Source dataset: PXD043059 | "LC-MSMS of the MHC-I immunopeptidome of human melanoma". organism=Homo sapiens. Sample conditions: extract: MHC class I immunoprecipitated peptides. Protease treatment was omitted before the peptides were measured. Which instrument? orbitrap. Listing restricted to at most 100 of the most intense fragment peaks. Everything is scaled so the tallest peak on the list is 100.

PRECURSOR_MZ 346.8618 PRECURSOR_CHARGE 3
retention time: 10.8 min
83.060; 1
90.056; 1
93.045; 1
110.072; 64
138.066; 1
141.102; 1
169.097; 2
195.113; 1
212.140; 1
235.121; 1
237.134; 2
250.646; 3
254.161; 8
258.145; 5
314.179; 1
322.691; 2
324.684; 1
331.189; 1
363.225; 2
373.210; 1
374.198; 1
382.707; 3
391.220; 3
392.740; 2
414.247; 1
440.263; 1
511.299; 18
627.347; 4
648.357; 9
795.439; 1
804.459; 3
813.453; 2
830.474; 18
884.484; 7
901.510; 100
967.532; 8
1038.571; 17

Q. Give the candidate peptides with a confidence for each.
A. HPRHPRPAA, probability 99%

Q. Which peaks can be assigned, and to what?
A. y8 at 901.510, imm H at 110.072, y5 at 511.299, precursor at 1038.571, y6 at 648.357, internal-PR at 254.161, y8-NH3 at 884.484, y3 at 258.145, b3 at 391.220, y7 at 804.459, b6-NH3²⁺ at 382.707, a3 at 363.225, internal-PA at 169.097, b3-H2O at 373.210, b2 at 235.121, y4 at 414.247, b3-NH3 at 374.198, y6²⁺ at 324.684, y1 at 90.056, internal-PA-CO at 141.102

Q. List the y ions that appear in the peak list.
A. y1, y3, y4, y5, y6, y7 and y8.

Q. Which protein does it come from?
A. Mitochondrial carrier homolog 1 (MTCH1, Q9NZJ7), residues 50 to 58.

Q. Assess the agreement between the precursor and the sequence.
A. The calculated m/z equals 346.8617; accordingly, the error equals +0.4 ppm.

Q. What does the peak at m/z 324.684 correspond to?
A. The peak at m/z 324.684 is y6²⁺: the last 6 residues (HPRPAA), charge 2+.